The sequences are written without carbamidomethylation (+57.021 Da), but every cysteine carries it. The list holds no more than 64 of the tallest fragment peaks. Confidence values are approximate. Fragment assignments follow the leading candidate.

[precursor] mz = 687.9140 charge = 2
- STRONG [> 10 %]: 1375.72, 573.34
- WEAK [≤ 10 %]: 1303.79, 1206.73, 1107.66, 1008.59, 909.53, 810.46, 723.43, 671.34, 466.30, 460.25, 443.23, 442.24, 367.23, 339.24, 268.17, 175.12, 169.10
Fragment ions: 175.12 -> y1 +R, 723.43 -> y6, 810.46 -> y7 +S, 909.53 -> y8 +V, 1008.59 -> y9 +V, 1107.66 -> y10 +V, 1206.73 -> y11 +V, 1303.79 -> y12 +P, 169.10 -> b2 +AP, 268.17 -> b3 +V, 367.23 -> b4 +V, 466.30 -> b5 +V, 339.24 -> a4
Best candidate: APVVVVSHQAVLR - 99%
Theoretical neutral mass: 1373.8143 Da; Explained intensity: 19%; Bond coverage: 8 of 12; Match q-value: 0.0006; Measured neutral mass: 1373.813 Da; Stretches of unproven order: H8-L12

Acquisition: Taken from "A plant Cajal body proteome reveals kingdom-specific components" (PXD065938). The sample originates from Nicotiana benthamiana. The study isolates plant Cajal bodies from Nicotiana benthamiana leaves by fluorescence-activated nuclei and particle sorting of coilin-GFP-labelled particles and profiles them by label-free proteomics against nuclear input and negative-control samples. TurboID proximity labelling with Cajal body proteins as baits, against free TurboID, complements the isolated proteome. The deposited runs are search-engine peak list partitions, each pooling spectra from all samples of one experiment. Sample details: material: leaf; extract: streptavidin-enriched biotinylated proteins; treatment: biotin labelling; method: Q Exactive HF, top7; pooled peak list. The protease here was trypsin. Note that fragments of known charge are reported as if singly charged.